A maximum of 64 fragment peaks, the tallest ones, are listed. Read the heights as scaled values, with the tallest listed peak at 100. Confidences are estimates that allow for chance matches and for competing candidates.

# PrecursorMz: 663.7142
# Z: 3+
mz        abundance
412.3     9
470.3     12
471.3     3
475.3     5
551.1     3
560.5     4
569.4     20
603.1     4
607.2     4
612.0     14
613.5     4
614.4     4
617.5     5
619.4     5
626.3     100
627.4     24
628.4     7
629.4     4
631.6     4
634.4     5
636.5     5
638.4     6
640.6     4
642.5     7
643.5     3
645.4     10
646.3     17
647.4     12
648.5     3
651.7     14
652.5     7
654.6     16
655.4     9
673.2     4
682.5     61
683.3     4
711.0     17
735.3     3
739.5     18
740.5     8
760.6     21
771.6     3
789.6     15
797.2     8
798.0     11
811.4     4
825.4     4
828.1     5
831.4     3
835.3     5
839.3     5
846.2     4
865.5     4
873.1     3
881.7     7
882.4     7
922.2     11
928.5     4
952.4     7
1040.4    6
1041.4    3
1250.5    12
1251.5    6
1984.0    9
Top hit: IINAPETDEGPILGVPIIK, 0.99
Mods: none
Theoretical neutral mass: 1988.1194 Da
Explained intensity: 52%
Peak labels: y4 = 470.3, y9^2 = 475.3, y15^2 = 789.6, b4 = 412.3, b6 +PE = 638.4, b10 = 1040.4, b12 +PI = 1250.5, b13^2 +L = 682.5, b14^2 +G = 711.0, b15^2 +V = 760.6, b17^2 +PI = 865.5, b18^2 +I = 922.2, y17-H2O^2 = 873.1, y5 or b11^2 = 569.4, y6 or y12^2 = 626.3, y7 or b7 = 739.5, y4 13C = 471.3, b10 13C = 1041.4, b12 13C = 1251.5

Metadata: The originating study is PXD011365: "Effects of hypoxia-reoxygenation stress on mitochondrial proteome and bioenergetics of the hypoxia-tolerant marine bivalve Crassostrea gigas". Sample from Magallana gigas. The sample: material: gill mitochondria; extract: phosphoprotein-enriched mitochondrial proteins. Protease used: trypsin. Fragment masses are of low resolution, good to about 0.5 m/z.